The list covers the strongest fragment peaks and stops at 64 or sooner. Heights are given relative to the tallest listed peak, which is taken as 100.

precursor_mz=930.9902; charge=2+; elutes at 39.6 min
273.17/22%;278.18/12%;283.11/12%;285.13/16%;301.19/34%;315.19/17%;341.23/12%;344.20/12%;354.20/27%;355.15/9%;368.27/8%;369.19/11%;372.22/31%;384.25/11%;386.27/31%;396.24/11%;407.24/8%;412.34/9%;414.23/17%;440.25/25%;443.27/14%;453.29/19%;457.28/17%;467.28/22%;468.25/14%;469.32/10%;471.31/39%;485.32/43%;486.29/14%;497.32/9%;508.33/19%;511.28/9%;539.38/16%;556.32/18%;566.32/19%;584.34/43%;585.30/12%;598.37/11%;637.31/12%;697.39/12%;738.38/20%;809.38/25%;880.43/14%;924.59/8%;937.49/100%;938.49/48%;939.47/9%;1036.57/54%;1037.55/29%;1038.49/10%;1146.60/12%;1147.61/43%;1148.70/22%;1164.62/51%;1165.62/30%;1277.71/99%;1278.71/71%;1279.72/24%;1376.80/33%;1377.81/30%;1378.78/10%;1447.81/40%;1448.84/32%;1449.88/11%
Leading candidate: LSGGVAVIQVGAATETEMK
How sure: very high, 99%
Not ruled out: none in contention
Matched intensity: 71%
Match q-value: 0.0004
Protein's organism: Ruminiclostridium cellulolyticum
Precursor neutral mass: 1859.966 Da
Stretches of unproven order: L1-G4, M18-K19
Annotated peaks:
- 937.49: y9
- 1277.71: y12
- 1278.71: y12 13C
- 1036.57: y10
- 1164.62: y11
- 938.49: y9 13C
- 1147.61: y11-NH3
- 485.32: b6
- 584.34: b7
- 1447.81: y14
- 1376.80: y13
- 1448.84: y14 13C
- 386.27: a5
- 1377.81: y13 13C
- 1165.62: y11 13C
- 1037.55: y10 13C
- 809.38: y7
- 1148.70: y11-NH3 13C
- 467.28: b6-H2O
- 738.38: y6
- 508.33: y4
- 566.32: b7-H2O
- 556.32: a7
- 315.19: b4
- 414.23: b5
- 457.28: a6
- 486.29: b6 13C
- 880.43: y8
- 278.18: y2
- 697.39: b8
- 1146.60: y11-H2O
- 637.31: y5
- 585.30: b7 13C
- 396.24: b5-H2O
- 407.24: y3
- 924.59: b10

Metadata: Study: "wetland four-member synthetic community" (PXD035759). Experimental condition: organism: Ruminiclostridium cellulolyticum + Desulfovibrio vulgaris + Methanospirillum hungatei + Methanosaeta concilii; strain: H10 + Hildenborough + JF-1 + GP6; material: cells (quad-culture cell pellet); medium: modified VM medium with 10 g/L cellulose. Protease: trypsin. The instrument was LTQ Orbitrap Elite, and the fragmentation method was HCD. Expect fragment mass errors of up to 0.5 m/z.